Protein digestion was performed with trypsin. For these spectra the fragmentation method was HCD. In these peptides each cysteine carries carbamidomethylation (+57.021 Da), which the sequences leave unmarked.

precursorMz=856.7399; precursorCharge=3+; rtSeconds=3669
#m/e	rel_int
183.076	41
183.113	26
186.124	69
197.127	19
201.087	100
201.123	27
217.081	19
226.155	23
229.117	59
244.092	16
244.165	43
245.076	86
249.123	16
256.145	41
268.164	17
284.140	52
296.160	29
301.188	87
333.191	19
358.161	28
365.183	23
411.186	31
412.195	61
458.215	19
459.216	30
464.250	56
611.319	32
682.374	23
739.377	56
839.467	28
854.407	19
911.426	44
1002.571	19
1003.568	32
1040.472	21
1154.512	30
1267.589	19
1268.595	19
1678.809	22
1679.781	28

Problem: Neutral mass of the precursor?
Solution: It comes to 2567.198 Da, via (m/z − 1.00728) × 3.

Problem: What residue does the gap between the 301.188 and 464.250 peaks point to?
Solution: Gap of 163.062 observed, consistent with residue mass 163.063 for tyrosine (Y).

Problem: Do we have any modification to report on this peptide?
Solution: None to report.

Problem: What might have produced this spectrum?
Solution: EALDEFGKPWQLNEGDGAFYGPK (0.99)

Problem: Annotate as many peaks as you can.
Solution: b2 201.09 | y3 301.19 | int. DE 245.08 | int. GK 186.12 | int. PWQ 412.20 | int. LD 229.12 | y7 739.38 | y4 464.25 | int. PW 284.14 | y9 911.43 | y2 244.17 | b2-H2O 183.08 | int. PW-CO 256.15 | y5 611.32 | b4-H2O 411.19 | y11 1154.51 | b3-H2O 296.16 | int. LDE 358.16 | int. LD-CO 201.12 | y2-H2O 226.16 | y15 1678.81 | y10 1040.47 | int. DE-CO 217.08 | int. FGK 333.19 | y12 iso1 1268.60 | y12 1267.59 | y8 854.41 | int. NE 244.09

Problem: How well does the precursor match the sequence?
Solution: Against the calculated m/z of 856.7396, the error is +0.4 ppm.

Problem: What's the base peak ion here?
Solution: m/z 201.087 is due to b2, that is, the first 2 residues (EA), charge 1+.